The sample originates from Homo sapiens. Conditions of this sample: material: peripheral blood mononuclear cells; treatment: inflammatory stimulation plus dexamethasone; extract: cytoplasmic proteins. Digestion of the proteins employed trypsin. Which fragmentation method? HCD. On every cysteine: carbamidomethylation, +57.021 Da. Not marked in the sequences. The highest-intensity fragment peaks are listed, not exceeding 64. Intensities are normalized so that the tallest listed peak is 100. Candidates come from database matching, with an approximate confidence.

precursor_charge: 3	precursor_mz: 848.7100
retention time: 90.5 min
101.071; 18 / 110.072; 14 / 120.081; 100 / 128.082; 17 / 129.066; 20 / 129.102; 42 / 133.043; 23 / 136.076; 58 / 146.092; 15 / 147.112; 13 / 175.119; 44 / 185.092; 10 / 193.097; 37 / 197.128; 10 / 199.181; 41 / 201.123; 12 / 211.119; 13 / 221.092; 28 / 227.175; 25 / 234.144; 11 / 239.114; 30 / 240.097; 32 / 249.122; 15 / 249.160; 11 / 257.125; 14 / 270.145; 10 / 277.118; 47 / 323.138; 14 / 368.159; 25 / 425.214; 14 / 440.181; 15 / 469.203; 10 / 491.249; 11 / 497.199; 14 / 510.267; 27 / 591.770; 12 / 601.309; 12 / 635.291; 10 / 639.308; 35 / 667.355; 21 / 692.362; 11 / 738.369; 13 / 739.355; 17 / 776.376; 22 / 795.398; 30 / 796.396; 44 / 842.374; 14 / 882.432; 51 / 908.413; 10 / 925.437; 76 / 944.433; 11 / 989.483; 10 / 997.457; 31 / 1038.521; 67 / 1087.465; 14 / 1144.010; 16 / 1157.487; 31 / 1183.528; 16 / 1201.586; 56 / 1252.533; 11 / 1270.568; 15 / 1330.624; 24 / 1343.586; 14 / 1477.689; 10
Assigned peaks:
m/z 101.071: a1+
m/z 120.081: imm F
m/z 133.043: imm C(cam)
m/z 175.119: y1+
m/z 239.114: b2-H2O+
m/z 240.097: b2-NH3+
m/z 257.125: b2+
m/z 510.267: y4+
m/z 591.770: b10-H2O++
m/z 635.291: b11-H2O++
m/z 639.308: y5+
m/z 795.398: y7+
m/z 796.396: y7+ isotope
m/z 842.374: parent-H2O+++
m/z 882.432: y8+
m/z 997.457: y9+
m/z 1087.465: y19++
m/z 1144.010: y20++
m/z 1157.487: y10+
m/z 1183.528: b10-NH3+
m/z 1343.586: y12+
Top hit: QQIDELRDSDSVCDSGVETSFR picked at isotope +1
Conf.: 75%
Alternative assignments: QQ[Deamidated]IDELRDSDSVCDSGVETSFR - 10%; something else - 15%
Either deamidation, or the instrument picked a heavier isotope.
Organism: Homo sapiens | Neutral mass: 2543.108 Da (M+1 peak)